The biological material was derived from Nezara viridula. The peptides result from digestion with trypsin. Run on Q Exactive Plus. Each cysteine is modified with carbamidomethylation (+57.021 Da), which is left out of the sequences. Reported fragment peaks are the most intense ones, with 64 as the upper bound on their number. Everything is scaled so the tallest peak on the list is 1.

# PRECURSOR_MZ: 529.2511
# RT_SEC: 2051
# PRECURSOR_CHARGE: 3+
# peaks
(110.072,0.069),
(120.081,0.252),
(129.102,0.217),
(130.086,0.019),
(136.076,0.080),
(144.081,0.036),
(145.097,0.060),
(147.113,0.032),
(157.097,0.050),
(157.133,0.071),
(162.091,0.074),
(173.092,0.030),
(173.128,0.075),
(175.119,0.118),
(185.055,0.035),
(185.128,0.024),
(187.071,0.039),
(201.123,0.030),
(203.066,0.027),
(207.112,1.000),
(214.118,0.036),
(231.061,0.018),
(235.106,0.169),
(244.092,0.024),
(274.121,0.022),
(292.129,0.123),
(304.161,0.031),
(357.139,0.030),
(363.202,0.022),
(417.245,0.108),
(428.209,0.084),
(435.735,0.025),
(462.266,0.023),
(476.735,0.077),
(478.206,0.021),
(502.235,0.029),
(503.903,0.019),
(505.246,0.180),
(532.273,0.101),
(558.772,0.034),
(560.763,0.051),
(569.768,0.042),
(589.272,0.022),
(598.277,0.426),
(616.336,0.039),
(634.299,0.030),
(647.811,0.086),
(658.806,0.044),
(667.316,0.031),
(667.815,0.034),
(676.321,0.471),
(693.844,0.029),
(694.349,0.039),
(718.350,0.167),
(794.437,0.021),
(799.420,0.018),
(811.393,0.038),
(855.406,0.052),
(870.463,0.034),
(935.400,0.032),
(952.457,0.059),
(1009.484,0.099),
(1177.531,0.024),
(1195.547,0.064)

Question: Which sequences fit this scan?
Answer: SFGVGEGPHWDIER, probability 99%

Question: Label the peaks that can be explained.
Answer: 175.119 is y1, 304.161 is y2, 417.245 is y3, 532.273 is y4, 718.350 is y5, 855.406 is y6, 428.209 is y6^2, 952.457 is y7, 476.735 is y7^2, 1009.484 is y8, 505.246 is y8^2, 569.768 is y9^2, 1195.547 is y10, 598.277 is y10^2, 647.811 is y11^2, 676.321 is y12^2, 235.106 is b2, 292.129 is b3, 560.763 is y9-H2O^2, 1177.531 is y10-H2O, 589.272 is y10-H2O^2, 667.316 is y12-H2O^2, 667.815 is y12-NH3^2, 274.121 is b3-H2O, 207.112 is a2, 129.102 is internal GV-CO, 157.097 is internal GV, 187.071 is internal GE, 214.118 is internal GVG, 244.092 is internal GEG, 110.072 is imm. H, 120.081 is imm. F